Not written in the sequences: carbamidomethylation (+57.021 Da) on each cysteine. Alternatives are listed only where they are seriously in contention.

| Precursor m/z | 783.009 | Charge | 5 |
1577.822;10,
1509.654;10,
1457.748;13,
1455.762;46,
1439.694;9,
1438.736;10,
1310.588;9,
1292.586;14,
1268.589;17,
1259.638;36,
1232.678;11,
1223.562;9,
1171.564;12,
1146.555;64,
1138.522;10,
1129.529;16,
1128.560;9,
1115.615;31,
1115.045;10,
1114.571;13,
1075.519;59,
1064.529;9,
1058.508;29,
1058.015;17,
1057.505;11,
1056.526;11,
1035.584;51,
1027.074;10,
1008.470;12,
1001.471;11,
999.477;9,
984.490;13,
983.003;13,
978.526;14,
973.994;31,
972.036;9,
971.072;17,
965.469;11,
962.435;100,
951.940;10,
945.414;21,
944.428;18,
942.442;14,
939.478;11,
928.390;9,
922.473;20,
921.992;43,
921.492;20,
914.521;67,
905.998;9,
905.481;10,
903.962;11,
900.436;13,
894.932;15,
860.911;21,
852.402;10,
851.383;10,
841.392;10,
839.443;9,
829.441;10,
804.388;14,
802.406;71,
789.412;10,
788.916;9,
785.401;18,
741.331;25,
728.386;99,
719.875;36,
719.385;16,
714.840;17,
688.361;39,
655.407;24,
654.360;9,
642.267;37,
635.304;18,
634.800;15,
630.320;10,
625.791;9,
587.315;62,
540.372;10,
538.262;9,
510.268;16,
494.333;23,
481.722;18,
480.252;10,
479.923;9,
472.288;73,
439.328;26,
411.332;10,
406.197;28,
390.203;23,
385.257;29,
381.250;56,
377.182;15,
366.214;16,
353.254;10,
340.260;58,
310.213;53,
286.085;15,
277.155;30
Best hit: LLIVTDPSFDHQPITEASYVNIPVIALCNTDSPLR via the M+2 peak
Probability correct: 0.95
Mods: only the fixed ones
Formula: C175H278N44O55S
Observed mass: 3910.009 Da (M+2 peak)
Order not shown by the fragments: P7-I14, V20-I22, P23-V24, P33-R35
Peak assignments:
310.213 → internal-IPV
340.260 → b3
377.182 → internal-YVN
381.250 → internal-PVIA
385.257 → y3
411.332 → a4
439.328 → b4
472.288 → y4
481.722 → y8++
494.333 → internal-PVIAL
538.262 → y9++
540.372 → b5
587.315 → y5
630.320 → y11++
654.360 → internal-PVIALC
655.407 → b6
688.361 → y6
719.385 → y13-H2O++
719.875 → y13-NH3++
728.386 → y13++
788.916 → b14++
789.412 → b14++ 13C
802.406 → y7
839.443 → b15++
903.962 → b16++
939.478 → b17++
944.428 → y8-H2O
945.414 → y8-NH3
962.435 → y8
973.994 → b18-H2O++
983.003 → b18++
1057.505 → y9-H2O
1058.508 → y9-NH3
1064.529 → b19++
1075.519 → y9
1128.560 → y10-H2O
1129.529 → y10-NH3
1146.555 → y10
1259.638 → y11
1438.736 → y13-NH3
1455.762 → y13

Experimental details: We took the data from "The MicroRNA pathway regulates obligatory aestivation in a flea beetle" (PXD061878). Taxonomy: Psylliodes chrysocephalus. Conditions of this sample: material: whole body, adult females (pool of 4). Enzyme: trypsin. Note that the data were acquired on Q Exactive with HCD fragmentation.